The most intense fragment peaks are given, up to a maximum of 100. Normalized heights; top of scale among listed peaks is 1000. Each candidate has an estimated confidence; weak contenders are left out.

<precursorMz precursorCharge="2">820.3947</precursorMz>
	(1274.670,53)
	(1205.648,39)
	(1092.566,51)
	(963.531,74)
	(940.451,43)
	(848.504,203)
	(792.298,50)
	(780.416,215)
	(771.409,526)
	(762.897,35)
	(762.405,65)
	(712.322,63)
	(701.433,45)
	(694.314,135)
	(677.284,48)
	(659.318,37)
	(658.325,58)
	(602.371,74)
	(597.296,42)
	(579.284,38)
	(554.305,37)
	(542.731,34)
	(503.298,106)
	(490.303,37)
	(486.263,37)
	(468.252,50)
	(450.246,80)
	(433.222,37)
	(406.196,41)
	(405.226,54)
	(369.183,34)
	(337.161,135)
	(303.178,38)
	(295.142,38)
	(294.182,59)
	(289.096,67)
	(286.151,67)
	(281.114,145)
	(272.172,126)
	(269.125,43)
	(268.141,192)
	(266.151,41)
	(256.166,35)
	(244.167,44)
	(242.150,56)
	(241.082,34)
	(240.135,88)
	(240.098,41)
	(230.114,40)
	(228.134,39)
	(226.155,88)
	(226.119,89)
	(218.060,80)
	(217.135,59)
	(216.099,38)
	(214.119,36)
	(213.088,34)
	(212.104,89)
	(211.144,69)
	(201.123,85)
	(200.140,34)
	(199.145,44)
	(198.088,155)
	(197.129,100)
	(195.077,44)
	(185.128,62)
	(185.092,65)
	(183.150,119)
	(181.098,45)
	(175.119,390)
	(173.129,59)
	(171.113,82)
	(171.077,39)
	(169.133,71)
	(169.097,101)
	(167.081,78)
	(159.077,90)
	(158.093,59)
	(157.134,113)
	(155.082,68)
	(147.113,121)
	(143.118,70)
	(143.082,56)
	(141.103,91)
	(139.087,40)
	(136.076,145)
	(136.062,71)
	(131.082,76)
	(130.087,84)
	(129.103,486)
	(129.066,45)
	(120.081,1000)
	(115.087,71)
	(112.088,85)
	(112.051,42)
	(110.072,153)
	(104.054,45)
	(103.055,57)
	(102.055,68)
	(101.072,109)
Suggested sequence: (-17.03)-QRS(+79.97)LEDFVVSLQR - 99%
Chemical formula: C68H111N20O25P | Calculated monoisotopic mass: 1638.7767 Da | Backbone bonds with an ion: 10 of 12 | Protein: Plasma membrane ATPase (pma-1, P07038) | Protein positions: 899-911 | Order not shown by the fragments: Q1-R2, S10-L11
Peak annotations:
  101.072 immonium Q
  102.055 immonium E
  112.088 immonium R-NH3
  120.081 immonium F
  158.093 y1-NH3+
  175.119 y1+
  268.141 b2+
  286.151 y2-NH3+
  303.178 y2+
  337.161 b3-H3PO4+
  450.246 b4-H3PO4+
  486.263 y4-NH3+
  503.298 y4+
  579.284 b5-H3PO4+
  602.371 y5+
  694.314 b6-H3PO4+
  701.433 y6+
  771.409 precursor-H3PO4++
  792.298 b6+
  848.504 y7+
  940.451 b8-H3PO4+
  963.531 y8+
  1092.566 y9+
  1205.648 y10+
  1274.670 y11-H3PO4+

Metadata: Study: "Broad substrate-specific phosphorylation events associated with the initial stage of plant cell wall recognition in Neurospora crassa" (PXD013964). Species: Neurospora crassa. Recorded for this sample: strain: FGSC 2489; genotype: wild type; medium: Vogel's salts, pre-grown on 2% sucrose; treatment: D-glucose; dose: 2 mM; time: 2 minute; extract: IMAC phosphopeptide enrichment. The proteins were cleaved with trypsin. The instrument was Q Exactive.